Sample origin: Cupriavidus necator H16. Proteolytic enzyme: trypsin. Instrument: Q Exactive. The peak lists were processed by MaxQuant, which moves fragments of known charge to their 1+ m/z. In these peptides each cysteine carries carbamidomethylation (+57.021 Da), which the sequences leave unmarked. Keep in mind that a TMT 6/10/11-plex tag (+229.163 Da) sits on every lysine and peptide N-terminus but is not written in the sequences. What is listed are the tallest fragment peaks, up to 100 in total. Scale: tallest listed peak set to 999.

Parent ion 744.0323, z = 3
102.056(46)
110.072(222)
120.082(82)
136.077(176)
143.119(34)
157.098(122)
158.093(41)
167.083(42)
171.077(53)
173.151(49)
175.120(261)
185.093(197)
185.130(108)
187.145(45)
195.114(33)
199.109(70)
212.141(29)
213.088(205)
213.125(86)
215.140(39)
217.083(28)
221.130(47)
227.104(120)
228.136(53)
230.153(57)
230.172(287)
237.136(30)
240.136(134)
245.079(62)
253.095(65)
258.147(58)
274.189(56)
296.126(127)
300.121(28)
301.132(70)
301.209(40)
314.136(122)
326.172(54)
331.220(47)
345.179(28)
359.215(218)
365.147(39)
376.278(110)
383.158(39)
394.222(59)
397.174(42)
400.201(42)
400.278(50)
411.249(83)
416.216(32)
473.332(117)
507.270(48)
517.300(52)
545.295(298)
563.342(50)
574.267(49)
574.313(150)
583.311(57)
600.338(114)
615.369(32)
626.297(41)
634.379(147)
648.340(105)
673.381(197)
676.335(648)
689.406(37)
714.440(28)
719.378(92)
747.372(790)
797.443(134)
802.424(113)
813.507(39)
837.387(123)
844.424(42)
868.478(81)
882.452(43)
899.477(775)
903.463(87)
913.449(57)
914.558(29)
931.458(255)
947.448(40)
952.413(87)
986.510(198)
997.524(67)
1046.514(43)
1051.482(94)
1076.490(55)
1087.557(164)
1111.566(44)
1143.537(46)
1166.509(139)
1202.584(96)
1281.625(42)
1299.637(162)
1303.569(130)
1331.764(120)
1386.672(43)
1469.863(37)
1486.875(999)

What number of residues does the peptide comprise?
Length: 17 residues.

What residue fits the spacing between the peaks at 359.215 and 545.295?
The two peaks differ by 186.080; this matches tryptophan (W), residue mass 186.079.

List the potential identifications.
1. EWMAPSPDTSPEVYHVR [very high]

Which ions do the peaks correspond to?
102.056 E immonium | 110.072 H immonium | 136.077 Y immonium | 157.098 int(PS-CO) | 158.093 y1-NH3 | 167.083 int(PS-H2O) | 175.120 y1 | 185.093 int(PS) | 199.109 int(PE-CO) | 213.088 int(PD) | 217.083 int(DT) | 227.104 int(PE) | 230.172 tag ion | 237.136 int(HV) | 274.189 y2 | 296.126 int(PDT-H2O) | 300.121 int(SPD) | 301.132 int(YH) | 314.136 int(PDT) | 326.172 int(PEV) | 331.220 a1 | 359.215 b1 | 394.222 y3-NH3 | 397.174 int(PSPD) | 400.201 int(VYH) | 411.249 y3 | 517.300 a2 | 545.295 b2 | 574.313 y4 | 626.297 int(PEVYH) | 648.340 a3 | 673.381 y5 | 676.335 b3 | 719.378 a4 | 747.372 b4 | 802.424 y6 | 844.424 b5 | 882.452 y7-NH3 | 899.477 y7 | 903.463 a6 | 913.449 b6-H2O | 931.458 b6 | 986.510 y8 | 1087.557 y9 | 1143.537 b8 | 1202.584 y10 | 1281.625 y11-H2O | 1299.637 y11 | 1386.672 y12